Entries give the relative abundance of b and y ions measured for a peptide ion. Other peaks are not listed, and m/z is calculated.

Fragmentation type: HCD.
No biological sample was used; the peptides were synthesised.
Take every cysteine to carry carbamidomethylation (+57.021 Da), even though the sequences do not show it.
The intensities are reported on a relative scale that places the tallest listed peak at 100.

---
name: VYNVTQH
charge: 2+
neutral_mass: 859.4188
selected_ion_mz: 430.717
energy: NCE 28
MZ: [156.077, 263.139, 284.135, 377.182, 381.182, 385.183, 476.250, 484.251, 598.294, 761.358]
intensity: [44, 27, 15, 16, 5, 48, 2, 24, 100, 48]
ion: ["y1", "b2", "y2", "b3", "y6^2+", "y3", "b4", "y4", "y5", "y6"]

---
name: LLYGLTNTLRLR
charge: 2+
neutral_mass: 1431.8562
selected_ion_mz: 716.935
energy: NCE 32
MZ: [175.119, 227.175, 288.203, 390.239, 437.267, 444.304, 447.260, 493.809, 522.320, 557.388, 560.344, 603.851, 658.436, 660.393, 772.479, 873.526, 876.483, 986.611, 989.567, 1043.632, 1145.668, 1206.695, 1258.752]
intensity: [60, 71, 16, 6, 5, 3, 22, 4, 20, 7, 3, 100, 7, 40, 13, 25, 3, 9, 3, 23, 19, 25, 23]
ion: ["y1", "b2", "y2", "b3", "y7^2+", "y3", "b4", "y8^2+", "y9^2+", "y4", "b5", "y10^2+", "y5", "y11^2+", "y6", "y7", "b8", "y8", "b9", "y9", "b10", "y10", "b11"]

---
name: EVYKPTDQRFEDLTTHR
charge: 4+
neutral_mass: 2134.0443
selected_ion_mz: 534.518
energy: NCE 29
MZ: [156.593, 175.119, 207.116, 229.118, 257.640, 312.178, 314.182, 392.182, 413.226, 434.890, 514.273, 539.266, 581.964, 636.318, 651.831, 669.341, 697.341, 709.345, 742.384, 754.854, 759.868, 808.395, 811.396, 833.404]
intensity: [3, 31, 23, 19, 22, 33, 34, 5, 100, 84, 90, 67, 11, 22, 26, 9, 12, 27, 6, 54, 8, 87, 19, 18]
ion: ["y2^2+", "y1", "y3^2+", "b2", "y4^2+", "y2", "y5^2+", "b3", "y3", "y10^3+", "y4", "y13^3+", "y14^3+", "y15^3+", "y10^2+", "y16^3+", "b11^2+", "y11^2+", "y6", "b12^2+", "y12^2+", "y13^2+", "b13^2+", "b7"]

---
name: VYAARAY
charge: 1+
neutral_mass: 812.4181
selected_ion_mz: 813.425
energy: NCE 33
MZ: [263.139, 334.176, 405.213, 409.219, 480.257, 561.314, 632.352]
intensity: [71, 91, 27, 18, 11, 100, 41]
ion: ["b2", "b3", "b4", "y3", "y4", "b5", "b6"]

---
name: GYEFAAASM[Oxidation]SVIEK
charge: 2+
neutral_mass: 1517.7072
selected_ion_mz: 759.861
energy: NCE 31
MZ: [147.113, 221.092, 276.155, 350.135, 389.239, 476.244, 488.308, 497.203, 568.240, 575.340, 722.375, 809.407, 880.444, 951.482, 1022.519, 1169.587]
intensity: [33, 6, 15, 66, 31, 6, 7, 7, 6, 12, 15, 50, 75, 100, 78, 31]
ion: ["y1", "b2", "y2", "b3", "y3", "y9^2+", "y4", "b4", "b5", "y5", "y6", "y7", "y8", "y9", "y10", "y11"]

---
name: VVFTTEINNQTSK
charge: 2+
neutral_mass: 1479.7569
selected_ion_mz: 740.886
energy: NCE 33
MZ: [147.113, 199.144, 234.145, 335.193, 346.213, 447.260, 463.251, 517.759, 568.283, 577.294, 641.817, 677.350, 691.337, 804.421, 933.464, 1034.511, 1135.559, 1282.627, 1381.696]
intensity: [7, 100, 12, 17, 15, 5, 12, 3, 1, 23, 2, 3, 55, 54, 44, 64, 50, 54, 3]
ion: ["y1", "b2", "y2", "y3", "b3", "b4", "y4", "y9^2+", "y10^2+", "y5", "y11^2+", "b6", "y6", "y7", "y8", "y9", "y10", "y11", "y12"]

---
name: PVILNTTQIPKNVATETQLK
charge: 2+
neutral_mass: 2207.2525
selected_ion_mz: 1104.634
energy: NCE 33
MZ: [197.128, 260.197, 310.213, 423.297, 489.303, 537.340, 618.346, 719.393, 790.430, 836.467, 867.493, 889.499, 950.031, 980.578, 1003.542, 1006.573, 1228.690, 1341.774]
intensity: [50, 7, 56, 22, 16, 6, 6, 5, 18, 5, 20, 5, 5, 13, 5, 7, 100, 15]
ion: ["b2", "y2", "b3", "b4", "y4", "b5", "y5", "y6", "y7", "y15^2+", "b8", "y8", "y17^2+", "b9", "y9", "y18^2+", "y11", "y12"]

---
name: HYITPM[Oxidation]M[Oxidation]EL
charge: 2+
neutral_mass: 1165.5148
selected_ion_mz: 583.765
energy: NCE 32
MZ: [132.102, 261.145, 301.130, 306.661, 380.178, 408.180, 414.214, 453.696, 515.261, 555.215, 612.314, 652.268, 759.349, 906.385, 1035.427]
intensity: [14, 4, 75, 34, 70, 19, 33, 19, 98, 6, 5, 30, 100, 14, 11]
ion: ["y1", "y2", "b2", "b5^2+", "b6^2+", "y3", "b3", "b7^2+", "b4", "y4", "b5", "y5", "b6", "b7", "b8"]

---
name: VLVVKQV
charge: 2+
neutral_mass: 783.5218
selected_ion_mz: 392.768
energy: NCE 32
MZ: [118.086, 213.160, 246.145, 312.228, 374.240, 411.297, 473.308, 572.377, 667.450, 685.461]
intensity: [8, 87, 49, 14, 100, 2, 43, 34, 2, 10]
ion: ["y1", "b2", "y2", "b3", "y3", "b4", "y4", "y5", "b6", "y6"]

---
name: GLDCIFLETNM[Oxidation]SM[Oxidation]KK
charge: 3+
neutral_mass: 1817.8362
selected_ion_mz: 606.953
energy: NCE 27
MZ: [147.113, 171.113, 286.140, 436.204, 446.170, 500.726, 509.275, 557.268, 559.254, 630.802, 656.311, 687.344, 706.323, 767.359, 770.354, 824.873, 871.401, 1000.444, 1113.528, 1260.596]
intensity: [2, 19, 9, 3, 2, 5, 2, 9, 2, 45, 1, 27, 2, 29, 2, 100, 7, 8, 6, 5]
ion: ["y1", "b2", "b3", "y7^2+", "b4", "y8^2+", "y4", "y9^2+", "b5", "y10^2+", "y5", "y11^2+", "b6", "y12^2+", "y6", "y13^2+", "y7", "y8", "y9", "y10"]

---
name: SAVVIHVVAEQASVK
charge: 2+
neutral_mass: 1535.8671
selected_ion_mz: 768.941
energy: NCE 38
MZ: [147.113, 159.076, 246.181, 258.145, 333.213, 357.213, 404.250, 470.297, 503.290, 532.309, 534.296, 607.356, 661.352, 706.425, 732.389, 805.493, 831.457, 876.530, 930.525, 1005.573, 1067.584, 1133.631, 1180.668, 1279.737]
intensity: [26, 23, 12, 100, 15, 41, 12, 8, 1, 9, 10, 21, 8, 15, 15, 9, 25, 7, 16, 8, 17, 2, 5, 1]
ion: ["y1", "b2", "y2", "b3", "y3", "b4", "y4", "b5", "b10^2+", "y5", "y10^2+", "b6", "y6", "b7", "y7", "b8", "y8", "b9", "y9", "b10", "y10", "b11", "y11", "y12"]

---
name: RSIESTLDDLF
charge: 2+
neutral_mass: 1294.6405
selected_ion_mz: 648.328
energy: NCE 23
MZ: [166.086, 279.170, 337.677, 357.224, 394.219, 451.733, 486.267, 509.246, 565.788, 573.299, 622.308, 674.347, 787.431, 902.458, 1017.485, 1130.569]
intensity: [38, 16, 1, 5, 12, 10, 12, 64, 38, 7, 2, 14, 15, 10, 100, 36]
ion: ["y1", "y2", "b6^2+", "b3", "b7^2+", "b8^2+", "b4", "b9^2+", "b10^2+", "b5", "y5", "b6", "b7", "b8", "b9", "b10"]